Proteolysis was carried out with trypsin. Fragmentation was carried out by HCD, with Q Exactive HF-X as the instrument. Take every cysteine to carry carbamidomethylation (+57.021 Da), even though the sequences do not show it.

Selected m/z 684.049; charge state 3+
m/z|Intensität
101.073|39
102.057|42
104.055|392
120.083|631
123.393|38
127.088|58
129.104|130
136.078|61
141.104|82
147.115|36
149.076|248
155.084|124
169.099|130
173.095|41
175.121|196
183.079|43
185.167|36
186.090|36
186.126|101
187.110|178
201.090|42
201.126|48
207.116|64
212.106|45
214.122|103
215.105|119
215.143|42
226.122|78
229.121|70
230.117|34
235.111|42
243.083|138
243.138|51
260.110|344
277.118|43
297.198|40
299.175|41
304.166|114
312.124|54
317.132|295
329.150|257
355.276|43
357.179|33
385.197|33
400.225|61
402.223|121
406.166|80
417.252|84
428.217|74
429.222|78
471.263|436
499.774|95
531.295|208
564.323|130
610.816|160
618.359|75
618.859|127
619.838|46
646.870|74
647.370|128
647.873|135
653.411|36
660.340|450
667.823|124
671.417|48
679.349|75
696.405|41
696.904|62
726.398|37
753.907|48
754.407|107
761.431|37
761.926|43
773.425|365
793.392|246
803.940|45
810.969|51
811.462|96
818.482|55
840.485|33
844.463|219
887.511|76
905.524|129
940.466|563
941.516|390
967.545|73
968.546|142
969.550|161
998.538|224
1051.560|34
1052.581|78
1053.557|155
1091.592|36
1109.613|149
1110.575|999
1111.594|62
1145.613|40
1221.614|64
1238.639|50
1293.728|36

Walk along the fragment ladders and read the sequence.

At charge 3+, a precursor m/z of 684.049 gives a neutral mass of 2049.125 Da.

y series read C-terminus first; origin at water plus a proton (19.018):
y1 175.121: +156.103 = R
y2 304.166: +129.045 = E
y3 417.252: +113.086 = L/I
y4 531.295: +114.043 = N
y5 660.340: +129.045 = E
y6 773.425: +113.085 = L/I
y7 844.463: +71.038 = A
y8 941.516: +97.053 = P
y9 998.538: +57.022 = G
y10 1145.613: +147.075 = F
What remains between the final y ion and the whole peptide (MH+)? 904.52 = an open gap

The b series is read from the N-terminus and starts from a proton (1.007):
b? 355.276: +354.269 = an open gap
b? 671.417: +316.141 = a gap (could be C(+57.02) + R, in either order)
b? 818.482: +147.065 = F
b? 905.524: +87.042 = S
b? 1052.581: +147.057 = F
b? 1109.613: +57.032 = G

These singly charged ions give only part of the sequence: (354.269 Da)(316.141 Da)FSFGPALENLER. Any L could be I.

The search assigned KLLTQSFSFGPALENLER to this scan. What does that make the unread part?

The gap of 354.269 is KLL, calculated 354.263.
The gap of 316.141 is TQS, calculated 316.138.
Peptide mass: 2049.089 Da (calculated).

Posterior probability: 99%
Matched peaks: Imm-Q at 101.073, Imm-E at 102.057, Imm-F at 120.083, y1 at 175.121, internal GPA at 226.122, y2 at 304.166, b3 at 355.276, internal LEN at 357.179, y3-NH3 at 400.225, y3 at 417.252, internal ALEN at 428.217, y8^2+ at 471.263, y9^2+ at 499.774, y4 at 531.295, b6-H2O at 653.411, y5 at 660.340, b6 at 671.417, y6 at 773.425, b7 at 818.482, y7 at 844.463, b8-H2O at 887.511, b8 at 905.524, y8 at 941.516, y9 at 998.538, b9 at 1052.581, b10-H2O at 1091.592, b10 at 1109.613, y10 at 1145.613